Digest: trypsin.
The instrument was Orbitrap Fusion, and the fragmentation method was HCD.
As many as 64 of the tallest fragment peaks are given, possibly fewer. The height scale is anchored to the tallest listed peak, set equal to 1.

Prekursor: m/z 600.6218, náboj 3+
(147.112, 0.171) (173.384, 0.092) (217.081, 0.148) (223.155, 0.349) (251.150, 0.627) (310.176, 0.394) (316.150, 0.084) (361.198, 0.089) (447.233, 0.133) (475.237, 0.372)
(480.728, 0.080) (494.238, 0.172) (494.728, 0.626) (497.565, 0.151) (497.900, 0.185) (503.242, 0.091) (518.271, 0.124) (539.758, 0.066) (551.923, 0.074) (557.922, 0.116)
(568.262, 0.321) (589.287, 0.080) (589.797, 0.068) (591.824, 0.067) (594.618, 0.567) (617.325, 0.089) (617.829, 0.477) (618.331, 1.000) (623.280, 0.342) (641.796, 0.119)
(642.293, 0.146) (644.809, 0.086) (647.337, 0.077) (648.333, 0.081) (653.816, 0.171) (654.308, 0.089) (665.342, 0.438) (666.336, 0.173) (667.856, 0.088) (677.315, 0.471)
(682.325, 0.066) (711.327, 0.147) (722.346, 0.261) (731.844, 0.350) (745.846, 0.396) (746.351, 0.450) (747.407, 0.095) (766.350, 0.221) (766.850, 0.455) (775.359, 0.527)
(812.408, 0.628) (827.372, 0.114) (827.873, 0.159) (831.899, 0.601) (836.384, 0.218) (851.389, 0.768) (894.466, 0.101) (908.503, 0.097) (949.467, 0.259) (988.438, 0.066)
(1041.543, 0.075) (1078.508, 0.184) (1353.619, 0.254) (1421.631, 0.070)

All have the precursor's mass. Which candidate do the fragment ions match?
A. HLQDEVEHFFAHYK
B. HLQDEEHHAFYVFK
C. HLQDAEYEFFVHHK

A fits best. Series b and y, matched ions: 27 for A, 11 for B and 9 for C.

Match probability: 99%
Annotation: y1 (147.112) | a2 (223.155) | b2 (251.150) | y2 (310.176) | b3-H2O (361.198) | y3 (447.233) | y7 2+ (475.237) | b4 (494.238) | b8 2+ (494.728) | int. HFFA (503.242) | y4 (518.271) | y8 2+ (539.758) | b9 2+ (568.262) | y9 2+ (589.287) | precursor-H2O 3+ (594.618) | b5 (623.280) | b10 2+ (641.796) | b10 2+ 13C (642.293) | y10-H2O 2+ (644.809) | y10 2+ (653.816) | y5 (665.342) | b11 2+ (677.315) | y11 2+ (711.327) | b6 (722.346) | b12 2+ (745.846) | b12 2+ 13C (746.351) | y12-H2O 2+ (766.350) | y12-NH3 2+ (766.850) | y12 2+ (775.359) | y6 (812.408) | b13 2+ (827.372) | b13 2+ 13C (827.873) | y13 2+ (831.899) | b7 (851.389) | y7 (949.467) | y8 (1078.508) | b11 (1353.619)